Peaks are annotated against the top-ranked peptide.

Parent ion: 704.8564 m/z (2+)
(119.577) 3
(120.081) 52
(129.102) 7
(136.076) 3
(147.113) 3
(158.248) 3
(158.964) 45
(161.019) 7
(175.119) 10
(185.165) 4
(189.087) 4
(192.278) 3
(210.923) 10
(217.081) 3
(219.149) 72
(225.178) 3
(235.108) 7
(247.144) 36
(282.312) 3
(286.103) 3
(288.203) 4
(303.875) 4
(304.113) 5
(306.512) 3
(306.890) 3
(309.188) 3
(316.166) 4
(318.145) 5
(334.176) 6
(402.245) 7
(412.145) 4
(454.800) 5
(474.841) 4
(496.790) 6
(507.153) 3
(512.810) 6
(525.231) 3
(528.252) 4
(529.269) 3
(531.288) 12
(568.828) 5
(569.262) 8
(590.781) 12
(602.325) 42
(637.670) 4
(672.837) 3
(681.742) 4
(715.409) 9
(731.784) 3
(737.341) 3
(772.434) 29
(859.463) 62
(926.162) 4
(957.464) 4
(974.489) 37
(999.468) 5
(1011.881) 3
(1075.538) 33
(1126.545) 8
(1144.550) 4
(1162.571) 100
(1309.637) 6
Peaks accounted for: 175.119 y1 +R | 288.203 y2 +L | 402.245 y3 +N | 531.288 y4 +E | 602.325 y5 +A | 715.409 y6 +I | 772.434 y7 +G | 859.463 y8 +S | 974.489 y9 +D | 1075.538 y10 +T | 1162.571 y11 +S | 1309.637 y12 +F | 247.144 b2 +VF | 334.176 b3 +S | 957.464 y9-NH3 | 529.269 y10-H2O^2 | 1144.550 y11-H2O | 316.166 b3-H2O | 219.149 a2 | 189.087 int ST | 217.081 int TD | 235.108 int FS | 286.103 int STD-H2O | 304.113 int STD | 120.081 immonium F
Possible peptides:
#1 VFSTDSGIAENLR - 99%
Modifications: none; Molecular formula: C60H97N17O22; Calculated mass: 1407.6994 Da; Explained intensity: 73%; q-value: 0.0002; Observed mass: 1407.698 Da; Order not fixed by the main ion series: none

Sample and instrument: Species: Nitrososphaera viennensis EN76. The study characterises the membrane protein complexes of the ammonia-oxidizing archaeon Nitrososphaera viennensis to determine the subunit composition of the ammonia monooxygenase (AMO) complex. Membrane proteins from bioreactor-grown cells were separated by blue native PAGE, and gel bands were analysed by proteomics. The main AMO band was further resolved by SDS-Tricine-PAGE, and an AmoC band was digested with trypsin, chymotrypsin or GluC to distinguish AmoC homologs. Membrane fractions were isolated by ultracentrifugation, solubilised with DDM and separated by 3-12% BN-PAGE or 15% SDS-Tricine-PAGE. Gel bands were reduced, alkylated and digested with trypsin, chymotrypsin or GluC, then desalted on C18 StageTips. Analysis by nanoLC-MS/MS on a Q Exactive HF-X with HCD. Sample conditions: strain: EN76; material: membrane fraction; medium: freshwater medium with ammonium chloride and pyruvate; setting: continuous bioreactor culture; extract: n-dodecyl-beta-D-maltoside solubilised membrane proteins, gel bands. Digestion enzyme: trypsin. The software merged each recognised isotope cluster into one peak at charge 1.